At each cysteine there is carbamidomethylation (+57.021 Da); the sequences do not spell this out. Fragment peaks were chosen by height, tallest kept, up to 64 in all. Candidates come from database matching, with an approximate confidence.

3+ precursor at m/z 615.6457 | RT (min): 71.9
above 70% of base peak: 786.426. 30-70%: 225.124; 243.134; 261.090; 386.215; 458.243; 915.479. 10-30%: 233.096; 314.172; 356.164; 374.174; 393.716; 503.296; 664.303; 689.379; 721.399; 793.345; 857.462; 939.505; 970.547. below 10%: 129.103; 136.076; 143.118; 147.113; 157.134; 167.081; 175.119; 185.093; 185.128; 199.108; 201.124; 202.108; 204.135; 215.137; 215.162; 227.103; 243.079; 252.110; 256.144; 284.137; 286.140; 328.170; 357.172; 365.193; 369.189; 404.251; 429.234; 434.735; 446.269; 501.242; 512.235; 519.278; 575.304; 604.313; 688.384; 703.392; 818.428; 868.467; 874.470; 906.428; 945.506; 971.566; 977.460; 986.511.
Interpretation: HNIIGSVFAIEYDPNR, confident, 99%
PTMs: none
Formula: C83H125N23O25
Precursor mass error: -3.5 ppm
Backbone bonds with an ion: 10 of 15
From protein: Large ribosomal subunit protein uL2c (rpl2, D1J749)
Position in protein: 72-87
Stretches of unproven order: H1-N2, I4-V7, P14-N15
Marked peaks:
136.076,imm Y
175.119,y1
252.110,b2
314.172,AIE internal
365.193,b3
369.189,y3-17
386.215,y3
434.735,b8^2
501.242,y4
604.313,b6-18
664.303,y5
703.392,b7-18
721.399,b7
793.345,y6
868.467,b8
906.428,y7
939.505,b9
977.460,y8
Another precursor seems to contribute: EMLAPWGLASR (2+, m/z 615.82): b2 261.090, b3 374.174, y4 446.269, y5 503.296, y7 786.426, y8 857.462, y9 970.547

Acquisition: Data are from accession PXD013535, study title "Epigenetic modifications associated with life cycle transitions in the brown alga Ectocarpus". This sample is of Ectocarpus siliculosus origin. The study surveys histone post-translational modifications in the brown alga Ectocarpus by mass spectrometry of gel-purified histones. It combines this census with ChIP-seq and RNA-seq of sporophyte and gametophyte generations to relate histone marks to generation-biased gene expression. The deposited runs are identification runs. Sample conditions: strain: Ec32; material: histones from isolated nuclei; extract: acid-extracted histones, SDS-PAGE gel band, protease digest. The proteins were cleaved with trypsin. Which instrument and fragmentation? Q Exactive HF-X and HCD.